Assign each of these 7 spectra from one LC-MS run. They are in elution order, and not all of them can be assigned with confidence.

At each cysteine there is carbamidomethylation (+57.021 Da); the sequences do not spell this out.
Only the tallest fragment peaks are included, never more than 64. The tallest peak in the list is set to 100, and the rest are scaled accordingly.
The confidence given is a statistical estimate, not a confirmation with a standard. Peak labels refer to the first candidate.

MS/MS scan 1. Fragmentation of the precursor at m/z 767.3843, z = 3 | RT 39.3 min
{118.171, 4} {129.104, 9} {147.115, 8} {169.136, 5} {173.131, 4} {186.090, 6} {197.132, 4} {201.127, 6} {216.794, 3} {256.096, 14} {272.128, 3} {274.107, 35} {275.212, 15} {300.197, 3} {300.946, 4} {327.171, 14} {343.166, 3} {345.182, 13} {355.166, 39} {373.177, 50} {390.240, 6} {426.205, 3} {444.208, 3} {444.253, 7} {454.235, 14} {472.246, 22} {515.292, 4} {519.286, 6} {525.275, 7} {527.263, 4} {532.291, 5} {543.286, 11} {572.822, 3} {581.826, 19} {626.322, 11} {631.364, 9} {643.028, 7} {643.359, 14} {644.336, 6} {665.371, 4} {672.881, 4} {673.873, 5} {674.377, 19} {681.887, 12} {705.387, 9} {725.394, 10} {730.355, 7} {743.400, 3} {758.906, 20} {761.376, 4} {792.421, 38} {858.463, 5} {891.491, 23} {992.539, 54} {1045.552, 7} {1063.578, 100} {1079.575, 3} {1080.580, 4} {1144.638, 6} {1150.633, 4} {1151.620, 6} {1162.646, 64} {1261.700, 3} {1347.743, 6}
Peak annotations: 147.12 y(1) +K, 730.36 b(6), 858.46 b(7) +K, 201.13 y(2)-17, 761.38 parent-17(3+)
Possible peptides:
1. AREMLEKPNSMTLENYSSAK picked at isotope +1 (30%)

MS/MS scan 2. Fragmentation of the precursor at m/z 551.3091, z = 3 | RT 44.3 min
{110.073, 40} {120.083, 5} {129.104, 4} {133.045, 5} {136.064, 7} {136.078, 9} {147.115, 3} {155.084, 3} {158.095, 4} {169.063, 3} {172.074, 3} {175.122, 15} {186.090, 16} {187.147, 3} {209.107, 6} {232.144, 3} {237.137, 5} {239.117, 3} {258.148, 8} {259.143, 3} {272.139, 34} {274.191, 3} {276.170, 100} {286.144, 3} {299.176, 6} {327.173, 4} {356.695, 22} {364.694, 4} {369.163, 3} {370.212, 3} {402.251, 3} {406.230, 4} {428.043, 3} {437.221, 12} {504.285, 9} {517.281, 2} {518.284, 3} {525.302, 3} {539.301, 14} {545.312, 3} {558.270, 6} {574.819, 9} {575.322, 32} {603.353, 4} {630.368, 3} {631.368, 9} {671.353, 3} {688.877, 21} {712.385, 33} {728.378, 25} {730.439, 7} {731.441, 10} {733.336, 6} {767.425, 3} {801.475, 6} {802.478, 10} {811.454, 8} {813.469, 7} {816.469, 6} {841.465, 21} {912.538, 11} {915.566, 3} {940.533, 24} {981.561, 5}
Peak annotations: 175.12 y(1) +R, 276.17 y(2) +T, 504.29 y(4) +ID, 575.32 y(5) +A, 712.39 y(6) +H, 356.70 y(6)(2+), 811.45 y(7) +V, 406.23 y(7)(2+), 981.56 y(9) +GL, 272.14 b(2) +RN[+0.9840], 558.27 b(5) +NAT, 671.35 b(6) +L, 728.38 b(7) +G, 364.69 b(7)(2+), 841.47 b(8) +L, 940.53 b(9) +V, 539.30 b(10)(2+) +H, 574.82 b(11)(2+) +A, 631.37 b(12)(2+) +I, 688.88 b(13)(2+) +D, 158.10 y(1)-17, 259.14 y(2)-17, 327.17 b(6)-18(2+), 813.47 a(8), 912.54 a(9), 186.09 int. NA, 209.11 int. HA, 237.14 int. VH, 437.22 int. HAID, 110.07 imm(H)
Possible peptides:
1. RN[+0.9840]NATLGLVHAIDTR (80%)
2. RNN[+0.9840]ATLGLVHAIDTR (10%)
The peaks do not settle the modification site.

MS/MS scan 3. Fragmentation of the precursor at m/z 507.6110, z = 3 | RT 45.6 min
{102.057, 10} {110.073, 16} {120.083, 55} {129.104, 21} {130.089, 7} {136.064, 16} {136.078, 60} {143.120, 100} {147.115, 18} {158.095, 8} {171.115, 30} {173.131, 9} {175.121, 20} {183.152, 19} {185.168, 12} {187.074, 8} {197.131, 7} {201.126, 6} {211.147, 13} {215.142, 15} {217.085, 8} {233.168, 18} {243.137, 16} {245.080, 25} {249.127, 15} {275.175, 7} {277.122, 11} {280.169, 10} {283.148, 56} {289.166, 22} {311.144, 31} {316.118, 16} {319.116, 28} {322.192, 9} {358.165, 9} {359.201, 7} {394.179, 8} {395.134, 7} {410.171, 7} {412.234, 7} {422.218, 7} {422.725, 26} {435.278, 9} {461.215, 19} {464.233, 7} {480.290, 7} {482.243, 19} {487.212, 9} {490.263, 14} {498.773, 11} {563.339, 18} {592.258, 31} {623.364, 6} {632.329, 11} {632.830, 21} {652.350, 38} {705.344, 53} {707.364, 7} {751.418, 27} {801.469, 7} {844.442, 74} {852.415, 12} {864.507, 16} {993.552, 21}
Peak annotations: 147.12 y(1) +K, 482.24 y(4) +HD[-18.0106]T, 652.35 y(6) +GI, 751.42 y(7) +V, 864.51 y(8) +I, 993.55 y(9) +E, 171.12 b(2) +VA, 129.10 y(1)-18, 130.09 y(1)-17, 464.23 y(4)-18, 289.17 y(5)-18(2+), 143.12 a(2), 316.12 int. ADE, 358.17 int. DEI, 487.21 int. DEIE, 102.06 imm(E), 110.07 imm(H)
Possible peptides:
1. VADEIEIVGIHD[-18.0106]TK (45%)
2. VADEIEIVGIHDT[-18.0106]K (45%)
The peaks do not settle the modification site.

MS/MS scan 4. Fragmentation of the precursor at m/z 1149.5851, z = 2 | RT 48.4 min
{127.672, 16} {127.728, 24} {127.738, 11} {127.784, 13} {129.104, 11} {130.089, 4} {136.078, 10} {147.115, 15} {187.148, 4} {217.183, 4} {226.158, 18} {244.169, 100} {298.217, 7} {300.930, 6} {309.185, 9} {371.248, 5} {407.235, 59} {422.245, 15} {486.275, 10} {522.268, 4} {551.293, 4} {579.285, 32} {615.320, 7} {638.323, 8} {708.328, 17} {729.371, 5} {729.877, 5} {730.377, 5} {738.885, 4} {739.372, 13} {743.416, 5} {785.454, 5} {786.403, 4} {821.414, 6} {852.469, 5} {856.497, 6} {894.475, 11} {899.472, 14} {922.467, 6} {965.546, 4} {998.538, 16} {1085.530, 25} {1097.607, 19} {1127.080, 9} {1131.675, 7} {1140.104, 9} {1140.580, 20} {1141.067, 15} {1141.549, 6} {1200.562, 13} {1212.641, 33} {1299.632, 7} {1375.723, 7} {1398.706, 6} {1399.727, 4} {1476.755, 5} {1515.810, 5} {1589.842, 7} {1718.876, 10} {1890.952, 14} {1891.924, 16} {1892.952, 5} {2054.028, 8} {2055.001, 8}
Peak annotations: 147.12 y(1) +K, 244.17 y(2) +P, 407.24 y(3) +Y, 522.27 y(4) +D, 579.29 y(5) +G, 708.33 y(6) +E, 821.41 y(7) +I, 922.47 y(8) +T, 1085.53 y(9) +Y, 1200.56 y(10) +D, 1299.63 y(11) +V, 1398.71 y(12) +V, 371.25 b(3) +TIR, 486.28 b(4) +D, 615.32 b(5) +E, 729.37 b(6) +N, 899.47 b(8) +GI, 998.54 b(9) +V, 1097.61 b(10) +V, 1212.64 b(11) +D, 1476.76 b(13) +YT, 738.89 b(13)(2+), 1589.84 b(14) +I, 1718.88 b(15) +E, 1890.95 b(17) +GD, 129.10 y(1)-18, 130.09 y(1)-17, 226.16 y(2)-18, 729.88 b(13)-18(2+), 187.15 a(2), 1140.58 parent-17(2+), 136.08 imm(Y), 730.38 b(13)-18(2+) iso1
Possible peptides:
1. TIRDENGIVVDYTIEGDYPK picked at isotope +1 (99%)
Mods: none

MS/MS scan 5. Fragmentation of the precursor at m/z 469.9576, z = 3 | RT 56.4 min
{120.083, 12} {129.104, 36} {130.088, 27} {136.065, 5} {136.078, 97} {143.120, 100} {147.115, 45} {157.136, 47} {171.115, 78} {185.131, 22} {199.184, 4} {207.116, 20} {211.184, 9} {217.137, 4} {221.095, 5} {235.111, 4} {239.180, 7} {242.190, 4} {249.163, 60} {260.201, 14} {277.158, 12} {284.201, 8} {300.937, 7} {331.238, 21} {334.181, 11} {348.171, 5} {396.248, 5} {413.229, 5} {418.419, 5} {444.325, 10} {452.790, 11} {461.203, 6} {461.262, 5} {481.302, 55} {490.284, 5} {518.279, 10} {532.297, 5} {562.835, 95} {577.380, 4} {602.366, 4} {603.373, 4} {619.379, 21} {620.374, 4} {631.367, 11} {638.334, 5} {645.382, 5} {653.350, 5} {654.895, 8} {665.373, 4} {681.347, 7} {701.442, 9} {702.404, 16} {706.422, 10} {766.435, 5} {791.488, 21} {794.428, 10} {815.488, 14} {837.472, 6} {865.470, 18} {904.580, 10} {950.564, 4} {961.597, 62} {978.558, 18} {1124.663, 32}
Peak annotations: 147.12 y(1) +K, 260.20 y(2) +L, 331.24 y(3) +A, 444.33 y(4) +I, 791.49 y(7) +D[-18.0106]HL, 396.25 y(7)(2+), 904.58 y(8) +I, 452.79 y(8)(2+), 961.60 y(9) +G, 481.30 y(9)(2+), 1124.66 y(10) +Y, 562.84 y(10)(2+), 619.38 y(11)(2+) +L, 654.90 y(12)(2+) +A, 171.12 b(2) +VA, 284.20 b(3) +L, 129.10 y(1)-18, 130.09 y(1)-17, 242.19 y(2)-18, 143.12 a(2), 157.14 int. AL-28, 185.13 int. AL, 221.10 int. YG, 249.16 int. LY-28, 277.16 int. LY, 334.18 int. LYG, 348.17 int. ID[-18.0106]H, 136.08 imm(Y)
Possible peptides:
1. VALYGID[-18.0106]HLIALK (85%)
Mods: dehydration on D7

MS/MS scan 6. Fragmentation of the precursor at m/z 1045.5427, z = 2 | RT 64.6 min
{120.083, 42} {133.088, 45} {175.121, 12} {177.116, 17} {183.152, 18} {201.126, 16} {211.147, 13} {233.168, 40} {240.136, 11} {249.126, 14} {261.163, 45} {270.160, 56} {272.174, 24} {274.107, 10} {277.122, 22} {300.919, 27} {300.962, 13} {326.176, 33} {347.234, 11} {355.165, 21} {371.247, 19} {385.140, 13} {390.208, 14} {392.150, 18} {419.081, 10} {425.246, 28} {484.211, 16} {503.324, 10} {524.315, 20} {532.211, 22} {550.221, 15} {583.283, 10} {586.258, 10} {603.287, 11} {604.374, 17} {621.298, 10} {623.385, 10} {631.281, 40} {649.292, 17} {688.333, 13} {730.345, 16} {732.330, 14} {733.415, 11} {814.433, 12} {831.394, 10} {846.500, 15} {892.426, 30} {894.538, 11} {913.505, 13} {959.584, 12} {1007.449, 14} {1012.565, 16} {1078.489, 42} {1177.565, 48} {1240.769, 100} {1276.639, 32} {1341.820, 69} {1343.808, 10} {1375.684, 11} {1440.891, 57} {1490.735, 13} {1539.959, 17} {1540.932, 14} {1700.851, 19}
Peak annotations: nothing assigned
Possible peptides: none found

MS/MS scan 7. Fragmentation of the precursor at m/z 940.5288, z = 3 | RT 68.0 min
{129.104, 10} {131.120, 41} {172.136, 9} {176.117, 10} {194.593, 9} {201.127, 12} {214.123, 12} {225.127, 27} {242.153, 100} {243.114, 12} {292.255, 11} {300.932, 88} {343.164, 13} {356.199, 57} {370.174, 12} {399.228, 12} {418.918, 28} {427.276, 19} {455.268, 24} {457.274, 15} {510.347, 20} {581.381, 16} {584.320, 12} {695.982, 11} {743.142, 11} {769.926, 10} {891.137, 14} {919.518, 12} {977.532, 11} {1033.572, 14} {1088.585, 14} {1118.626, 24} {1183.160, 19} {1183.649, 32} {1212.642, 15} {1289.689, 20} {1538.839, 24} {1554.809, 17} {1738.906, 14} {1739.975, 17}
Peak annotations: nothing assigned
Possible peptides: no reliable match

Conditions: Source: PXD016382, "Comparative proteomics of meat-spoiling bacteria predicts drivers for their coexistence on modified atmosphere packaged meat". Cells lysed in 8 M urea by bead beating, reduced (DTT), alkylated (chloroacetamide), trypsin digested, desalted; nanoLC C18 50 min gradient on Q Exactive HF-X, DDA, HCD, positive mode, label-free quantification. Sample conditions: material: bacterial cells; medium: meat simulation medium; time: exponential growth phase. The protein sample was treated with trypsin for digestion. Fragment spectra were generated by HCD and measured on Q Exactive HF-X.